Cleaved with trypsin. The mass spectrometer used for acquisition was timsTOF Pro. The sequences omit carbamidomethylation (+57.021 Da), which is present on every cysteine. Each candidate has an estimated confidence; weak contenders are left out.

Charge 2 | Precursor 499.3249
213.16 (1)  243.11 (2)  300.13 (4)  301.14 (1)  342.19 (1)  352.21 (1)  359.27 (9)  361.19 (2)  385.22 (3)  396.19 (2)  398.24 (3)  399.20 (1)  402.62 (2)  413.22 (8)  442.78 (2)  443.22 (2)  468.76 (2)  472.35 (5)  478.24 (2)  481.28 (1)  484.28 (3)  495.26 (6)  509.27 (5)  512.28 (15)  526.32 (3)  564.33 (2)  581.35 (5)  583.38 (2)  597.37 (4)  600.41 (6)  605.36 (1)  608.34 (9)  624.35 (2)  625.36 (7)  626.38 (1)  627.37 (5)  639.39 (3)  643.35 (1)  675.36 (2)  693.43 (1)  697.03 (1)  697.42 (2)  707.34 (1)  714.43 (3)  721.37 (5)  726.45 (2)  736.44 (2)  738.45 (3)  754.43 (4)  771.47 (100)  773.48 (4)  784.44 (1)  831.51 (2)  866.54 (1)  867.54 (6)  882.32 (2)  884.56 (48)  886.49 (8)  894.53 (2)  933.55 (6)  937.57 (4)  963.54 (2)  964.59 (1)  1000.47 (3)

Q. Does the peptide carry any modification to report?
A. The answer is no.

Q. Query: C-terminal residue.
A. Lysine (K)

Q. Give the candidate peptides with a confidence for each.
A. ILGNQIVIK - 99%

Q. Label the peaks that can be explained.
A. int(IV) at 213.16 | int(GNQ) at 300.13 | y(3) at 359.27 | b(4) at 398.24 | int(LGNQ) at 413.22 | y(8)++ at 442.78 | y(4) at 472.35 | b(5)-NH3 at 509.27 | y(5)-NH3 at 583.38 | y(5) at 600.41 | b(6) at 639.39 | y(6)-NH3 at 697.42 | b(7) at 738.45 | y(7)-NH3 at 754.43 | y(7) at 771.47 | y(8)-NH3 at 867.54 | y(8) at 884.56

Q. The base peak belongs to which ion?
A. The ion y(7) gives the peak at m/z 771.47; it corresponds to the last 7 residues (GNQIVIK), charge 1+.